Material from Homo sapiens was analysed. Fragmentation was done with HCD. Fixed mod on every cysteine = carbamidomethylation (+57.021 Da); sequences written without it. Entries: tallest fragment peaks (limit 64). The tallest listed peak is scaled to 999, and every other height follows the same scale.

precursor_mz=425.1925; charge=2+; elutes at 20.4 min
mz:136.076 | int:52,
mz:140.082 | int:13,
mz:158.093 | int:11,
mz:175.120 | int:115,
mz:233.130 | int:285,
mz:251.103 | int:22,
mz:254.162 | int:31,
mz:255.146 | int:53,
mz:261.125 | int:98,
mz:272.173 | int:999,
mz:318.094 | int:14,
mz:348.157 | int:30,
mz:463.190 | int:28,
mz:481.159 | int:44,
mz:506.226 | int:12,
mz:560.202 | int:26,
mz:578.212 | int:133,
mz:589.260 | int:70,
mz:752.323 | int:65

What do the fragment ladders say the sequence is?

For the precursor at m/z 425.1925 in charge state 2+, the neutral mass is 848.370 Da.

y ladder, starting at 19.018 for water plus a proton, read from the C-terminus:
y1 175.120: +156.102 = R
y2 272.173: +97.053 = P
y(n) 589.260: +317.087 = an unread stretch
y(n) 752.323: +163.063 = Y
Delta mass, final y ion to intact peptide (MH+): 97.05 = P

b ladder as read from the N-terminus, with a proton (1.007) as the base:
b2 261.125: +260.118 = possibly L/I + M(+15.99), or P + Y
b3 348.157: +87.032 = S
b5 578.212: +230.055 = perhaps D + D
The whole peptide (MH+ - H2O) lies 253.16 above the last b ion, matching possibly P + R

Sequence with mass gaps: PYS{230.055}PR.

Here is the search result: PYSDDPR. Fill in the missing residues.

230.055 Da is DD, whose residues add up to 230.054.
Calculated mass 848.366 Da; observed 848.370 Da.

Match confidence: 99%
What each peak is:
136.076 imm Y
158.093 y1-NH3
175.120 y1
233.130 a2
251.103 internal YS
254.162 y2-H2O
255.146 y2-NH3
261.125 b2
272.173 y2
318.094 internal SDD
348.157 b3
481.159 internal YSDD
560.202 b5-H2O
578.212 b5
589.260 y5
752.323 y6